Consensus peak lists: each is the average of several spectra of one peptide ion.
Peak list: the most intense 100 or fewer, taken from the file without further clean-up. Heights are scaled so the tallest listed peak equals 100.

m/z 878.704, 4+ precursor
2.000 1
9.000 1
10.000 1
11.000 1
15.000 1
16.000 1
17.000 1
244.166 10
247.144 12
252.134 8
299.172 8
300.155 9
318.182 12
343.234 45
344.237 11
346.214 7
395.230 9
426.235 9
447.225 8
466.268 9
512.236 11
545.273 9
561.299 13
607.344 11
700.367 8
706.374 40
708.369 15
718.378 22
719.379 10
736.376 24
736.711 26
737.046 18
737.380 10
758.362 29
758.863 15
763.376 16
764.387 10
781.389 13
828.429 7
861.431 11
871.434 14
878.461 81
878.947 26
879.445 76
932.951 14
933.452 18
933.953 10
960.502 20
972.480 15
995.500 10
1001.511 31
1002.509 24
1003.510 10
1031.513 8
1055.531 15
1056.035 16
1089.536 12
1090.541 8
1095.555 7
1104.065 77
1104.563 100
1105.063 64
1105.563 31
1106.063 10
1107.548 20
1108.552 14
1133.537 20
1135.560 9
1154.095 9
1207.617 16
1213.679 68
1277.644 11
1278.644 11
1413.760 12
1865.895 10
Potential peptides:
1) VAFAGYATPATGVVPPSIAYAQSYKPWPYDPVK (prob. 0.90)
Modifications: none
Formula: C169H243N37O45
Cleavages seen: 9 of 32
Protein match: Glutathione-binding protein GsiB (gsiB, P75797)
Position in protein: 301-333
Organism: Escherichia coli
Order not fixed by the main ion series: V1-F3, A4-T8, P9-G12, P16-A19, Y20-K25, P26-W27, P28-D30, P31-K33
Fragment matches:
1104.563 → y(19) 2+ M+1
1104.065 → y(19) 2+
1105.063 → y(19) 2+ M+2
343.234 → y(3)
1001.511 → y(8)
1105.563 → y(19) 2+ M+3
736.711 → y(19) 3+ M+1
1002.509 → y(8) M+1
736.376 → y(19) 3+
718.378 → y(6)
1107.548 → b(12)
737.046 → y(19) 3+ M+2
1056.035 → y(18) 2+ M+1
763.376 → b(8)-H2O
1055.531 → y(18) 2+
1108.552 → b(12) M+1
871.434 → y(14) 2+
781.389 → b(8)
318.182 → b(3)
1089.536 → b(12)-H2O
344.237 → y(3) M+1
737.380 → y(19) 3+ M+3
1003.510 → y(8) M+2
719.379 → y(6) M+1
764.387 → b(8)-H2O M+1
466.268 → internal PPSIA
426.235 → internal PATGV
395.230 → internal PPSI
700.367 → y(6)-H2O
1090.541 → b(12)-H2O M+1
1095.555 → y(19)-NH3 2+

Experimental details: Taxonomy: Escherichia coli. The experiment used HCD for fragmentation.